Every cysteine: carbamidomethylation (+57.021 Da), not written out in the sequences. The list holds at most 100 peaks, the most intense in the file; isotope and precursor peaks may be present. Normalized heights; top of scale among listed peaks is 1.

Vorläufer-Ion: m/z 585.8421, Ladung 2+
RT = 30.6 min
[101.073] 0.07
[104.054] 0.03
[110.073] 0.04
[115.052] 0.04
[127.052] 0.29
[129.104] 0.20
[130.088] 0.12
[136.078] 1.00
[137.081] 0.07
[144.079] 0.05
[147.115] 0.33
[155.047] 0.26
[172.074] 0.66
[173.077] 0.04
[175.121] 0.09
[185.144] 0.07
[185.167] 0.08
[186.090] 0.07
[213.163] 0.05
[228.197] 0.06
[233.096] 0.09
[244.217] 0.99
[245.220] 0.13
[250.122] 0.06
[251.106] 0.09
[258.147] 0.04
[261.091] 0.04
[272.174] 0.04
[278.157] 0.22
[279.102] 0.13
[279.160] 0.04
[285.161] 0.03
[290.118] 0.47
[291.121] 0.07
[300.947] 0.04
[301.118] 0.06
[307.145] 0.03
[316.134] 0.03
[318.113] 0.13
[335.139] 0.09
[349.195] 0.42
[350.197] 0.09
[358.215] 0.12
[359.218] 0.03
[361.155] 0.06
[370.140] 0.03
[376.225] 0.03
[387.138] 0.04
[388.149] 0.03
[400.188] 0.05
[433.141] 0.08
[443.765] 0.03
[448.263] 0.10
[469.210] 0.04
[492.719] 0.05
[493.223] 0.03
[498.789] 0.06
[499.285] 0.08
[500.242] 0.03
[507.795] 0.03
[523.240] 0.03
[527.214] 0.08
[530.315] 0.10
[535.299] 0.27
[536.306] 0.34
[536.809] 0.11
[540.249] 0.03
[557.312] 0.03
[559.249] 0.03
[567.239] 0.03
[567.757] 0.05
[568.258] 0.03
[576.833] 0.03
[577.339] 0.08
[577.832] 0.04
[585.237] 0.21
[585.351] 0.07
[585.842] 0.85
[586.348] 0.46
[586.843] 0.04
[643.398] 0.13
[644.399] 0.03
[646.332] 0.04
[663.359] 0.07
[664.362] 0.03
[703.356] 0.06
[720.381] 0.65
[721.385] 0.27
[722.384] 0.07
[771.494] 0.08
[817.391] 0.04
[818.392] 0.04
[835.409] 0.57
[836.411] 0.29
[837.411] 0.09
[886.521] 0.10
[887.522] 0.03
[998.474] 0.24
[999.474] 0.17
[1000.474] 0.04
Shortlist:
  VGQDKLNQLR, probability 0.90
PTMs: none | Theoretical neutral mass: 1169.6517 Da | Precursor mass error: +15.3 ppm | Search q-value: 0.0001 | From protein: Amino acid ABC transporter ATP-binding protein (RAK27_05965, A0AAW9K379) | Residues the ladder does not order: N7-L9
Labelled peaks:
y1	175.121
y4	530.315
y5	643.398
y6	771.494
y7	886.521
y7^2	443.765
y8^2	507.795
y9^2	536.306
b3	285.161
b4	400.188
y8-H2O^2	498.789
y8-NH3^2	499.285
a2	129.104
p-H2O^2	576.833
p^2	585.842
immonium Q	101.073
y9^2+i	536.809
p^2+i	586.348
y5+i	644.399
y7+i	887.522

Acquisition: Sample conditions: material: bacterial cells; medium: meat simulation medium; time: exponential growth phase. The digestion used trypsin. Recorded with HCD fragmentation (instrument: Q Exactive HF-X).